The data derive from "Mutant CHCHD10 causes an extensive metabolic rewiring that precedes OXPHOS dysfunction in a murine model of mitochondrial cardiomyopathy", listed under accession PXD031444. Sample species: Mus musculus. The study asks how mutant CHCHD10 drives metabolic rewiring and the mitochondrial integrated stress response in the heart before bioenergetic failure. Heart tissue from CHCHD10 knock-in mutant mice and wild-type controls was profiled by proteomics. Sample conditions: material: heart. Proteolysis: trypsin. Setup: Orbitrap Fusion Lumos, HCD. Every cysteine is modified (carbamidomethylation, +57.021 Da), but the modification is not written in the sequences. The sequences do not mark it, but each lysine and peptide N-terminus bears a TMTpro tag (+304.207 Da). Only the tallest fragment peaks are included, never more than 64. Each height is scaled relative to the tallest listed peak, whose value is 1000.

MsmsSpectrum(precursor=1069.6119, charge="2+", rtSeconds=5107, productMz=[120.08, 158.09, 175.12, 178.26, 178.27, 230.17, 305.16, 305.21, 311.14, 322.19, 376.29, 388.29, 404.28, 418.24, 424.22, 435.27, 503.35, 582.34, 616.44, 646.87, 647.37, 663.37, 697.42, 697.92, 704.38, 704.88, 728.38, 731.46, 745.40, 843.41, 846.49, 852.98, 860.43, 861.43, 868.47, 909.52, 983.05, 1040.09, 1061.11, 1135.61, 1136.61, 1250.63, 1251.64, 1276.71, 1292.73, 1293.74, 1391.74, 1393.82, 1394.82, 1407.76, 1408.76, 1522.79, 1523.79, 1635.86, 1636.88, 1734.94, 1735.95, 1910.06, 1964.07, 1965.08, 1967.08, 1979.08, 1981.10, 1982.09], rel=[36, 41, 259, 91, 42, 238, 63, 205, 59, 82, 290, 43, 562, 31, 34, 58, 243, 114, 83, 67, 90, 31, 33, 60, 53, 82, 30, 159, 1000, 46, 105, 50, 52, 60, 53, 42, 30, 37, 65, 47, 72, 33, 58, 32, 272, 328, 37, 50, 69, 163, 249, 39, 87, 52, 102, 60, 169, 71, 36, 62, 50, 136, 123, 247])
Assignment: VVLDDKDYFLFR - confident, 99%
Modifications: only the fixed ones
Formula: C89[13C]14H158N18[15N]4O26
Theoretical neutral mass: 2137.2069 Da
Explained intensity: 71%
Bond coverage: 11 of 11
Neutral mass: 2137.209 Da
Ion assignments: 745.40 [y5]; 404.28 [b1]; 1293.74 [y7 iso1]; 376.29 [a1]; 1292.73 [y7]; 175.12 [y1]; 1408.76 [y8 iso1]; 503.35 [b2]; 305.21 [cleaved tag]; 1407.76 [y8]; 731.46 [b4]; 582.34 [y4]; 846.49 [b5]; 647.37 [y7(2+) iso1]; 616.44 [b3]; 322.19 [y2]; 704.88 [y8(2+) iso1]; 1394.82 [b7 iso1]; 646.87 [y7(2+)]; 1061.11 [parent-NH3(2+)]; 305.16 [y2-NH3]; 1734.94 [y11]; 311.14 [internal-YF]; 435.27 [y3]; 704.38 [y8(2+)]; 860.43 [y6]; 1635.86 [y10]; 1393.82 [b7]; 843.41 [y6-NH3]; 158.09 [y1-NH3]; 1522.79 [y9]; 120.08 [imm. F]; 424.22 [internal-YFL]; 697.42 [b7(2+)]; 418.24 [y3-NH3]; 663.37 [internal-DDK]; 728.38 [y5-NH3]